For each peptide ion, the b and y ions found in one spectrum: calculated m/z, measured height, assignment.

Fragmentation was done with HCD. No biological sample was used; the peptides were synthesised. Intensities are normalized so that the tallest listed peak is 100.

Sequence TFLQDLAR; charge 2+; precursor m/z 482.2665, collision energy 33
715.410,100% [y6];602.326,56% [y5];249.123,43% [b2];474.267,27% [y4];359.240,19% [y3];175.119,9% [y1]
862.478,5% [y7];246.156,4% [y2];358.208,4% [y6++];362.207,3% [b3];301.666,1% [y5++]

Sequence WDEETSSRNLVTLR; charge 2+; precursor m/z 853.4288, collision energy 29
702.876,100% [y12++];175.119,16% [y1];638.354,14% [y11++];573.833,12% [y10++];1531.739,6% [b13];1317.607,5% [b11]
389.251,4% [y3];302.114,3% [b2];715.446,3% [y6];1418.655,3% [b12];488.319,2% [y4];601.403,2% [y5]
1218.539,2% [b10];288.203,1% [y2];431.156,1% [b3]

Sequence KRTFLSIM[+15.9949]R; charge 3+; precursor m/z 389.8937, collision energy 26
522.270,100% [y4];322.154,35% [y2];435.238,31% [y3];323.705,15% [b5++];533.319,13% [b4];261.639,10% [y4++]
646.404,9% [b5];520.289,8% [y8++];635.354,8% [y5];175.119,7% [y1];218.123,6% [y3++];267.163,5% [b4++]
318.181,4% [y5++];367.221,4% [b6++];733.436,4% [b6];386.251,2% [b3]

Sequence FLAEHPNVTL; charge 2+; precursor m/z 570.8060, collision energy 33
880.452,100% [y8];598.298,57% [b5];132.102,55% [y1];809.394,50% [b7];261.160,48% [b2];908.462,48% [b8]
543.314,46% [y5];993.536,15% [y9];440.730,14% [y8++];405.201,13% [b7++];680.373,11% [y6];1009.510,11% [b9]
332.197,5% [b3];461.239,4% [b4];454.735,3% [b8++];505.259,3% [b9++];695.351,3% [b6]

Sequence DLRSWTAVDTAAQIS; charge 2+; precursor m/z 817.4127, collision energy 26
764.891,100% [b14++];644.320,91% [b12++];708.349,72% [b13++];608.801,59% [b11++];1415.691,59% [b13];573.283,57% [b10++]
929.484,54% [b8];1287.633,48% [b12];1216.596,43% [b11];219.134,30% [y2];1044.511,30% [b9];1145.559,30% [b10]
347.193,16% [y3];385.219,16% [b3];465.246,12% [b8++]